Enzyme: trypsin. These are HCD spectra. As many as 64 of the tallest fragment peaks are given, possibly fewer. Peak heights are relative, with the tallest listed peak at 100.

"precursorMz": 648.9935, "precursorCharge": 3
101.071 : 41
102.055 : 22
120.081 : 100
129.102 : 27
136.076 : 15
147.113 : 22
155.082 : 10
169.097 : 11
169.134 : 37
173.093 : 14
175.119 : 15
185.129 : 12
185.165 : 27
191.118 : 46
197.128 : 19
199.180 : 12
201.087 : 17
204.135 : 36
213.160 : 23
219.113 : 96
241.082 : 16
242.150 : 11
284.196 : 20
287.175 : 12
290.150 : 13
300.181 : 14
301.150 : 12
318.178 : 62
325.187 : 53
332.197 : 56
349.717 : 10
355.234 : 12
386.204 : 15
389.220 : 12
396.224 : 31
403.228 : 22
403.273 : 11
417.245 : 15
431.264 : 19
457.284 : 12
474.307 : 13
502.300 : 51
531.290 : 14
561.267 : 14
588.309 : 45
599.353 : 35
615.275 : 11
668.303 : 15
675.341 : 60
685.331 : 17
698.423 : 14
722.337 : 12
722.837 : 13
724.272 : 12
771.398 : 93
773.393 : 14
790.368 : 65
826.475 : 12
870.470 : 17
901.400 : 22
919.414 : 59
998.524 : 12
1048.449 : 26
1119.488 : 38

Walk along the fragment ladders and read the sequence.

Given a precursor m/z of 648.9935 and a charge of 3+, the neutral mass equals 1943.959 Da.

y ladder from the C-terminus, baseline water + proton = 19.018:
y1 147.113: +128.095 = K
y2 204.135: +57.022 = G
y3 318.178: +114.043 = N
y4 417.245: +99.067 = V
y5 531.290: +114.045 = N
y6 588.309: +57.019 = G
y7 675.341: +87.032 = S
y8 790.368: +115.027 = D
y9 919.414: +129.046 = E
y10 1048.449: +129.035 = E
y11 1119.488: +71.039 = A
From the end of the y ladder to the whole peptide (MH+): 825.48 = an unread stretch

b ions, from the N-terminus, starting at a proton (1.007):
b2 219.113: +218.106 = a gap that may be A + F (this step gives no order)
b3 332.197: +113.084 = L/I
b4 431.264: +99.067 = V
b5 502.300: +71.036 = A
b6 599.353: +97.053 = P
b7 698.423: +99.070 = V
b8 826.475: +128.052 = Q

From these steps alone: [gap 218.106]LVAPVQAEEDSGNVNGK. L stands for leucine or isoleucine, which have the same mass.

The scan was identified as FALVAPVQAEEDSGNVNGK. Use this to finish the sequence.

FA weighs 218.106, for the gap of 218.106.
The peptide's calculated mass is 1943.959 Da.

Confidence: 99%
Marked peaks: 120.08 (immonium F) | 219.11 (b(2)) | 790.37 (y(8)) | 318.18 (y(3)) | 675.34 (y(7)) | 919.41 (y(9)) | 332.20 (b(3)) | 325.19 (int(PVQ)) | 502.30 (b(5)) | 191.12 (a(2)) | 588.31 (y(6)) | 101.07 (immonium Q) | 1119.49 (y(11)) | 169.13 (int(PV-CO)) | 204.14 (y(2)) | 599.35 (b(6)) | 396.22 (int(APVQ)) | 129.10 (y(1)-H2O) | 185.17 (int(LV-CO)) | 1048.45 (y(10)) | 213.16 (int(LV)) | 901.40 (y(9)-H2O) | 147.11 (y(1)) | 102.06 (immonium E) | 284.20 (int(ALV)) | 431.26 (b(4)) | 197.13 (int(PV)) | 201.09 (int(AE)) | 417.25 (y(4)) | 173.09 (int(AE-CO)) | 531.29 (y(5)) | 698.42 (b(7)) | 722.84 (y(14)^2+ iso1) | 474.31 (a(5)) | 355.23 (int(ALVA)) | 826.48 (b(8)) | 722.34 (y(14)^2+) | 301.15 (y(3)-NH3) | 185.13 (int(AL)) | 169.10 (int(AP)) | 615.28 (y(12)-H2O^2+) | 403.27 (a(4))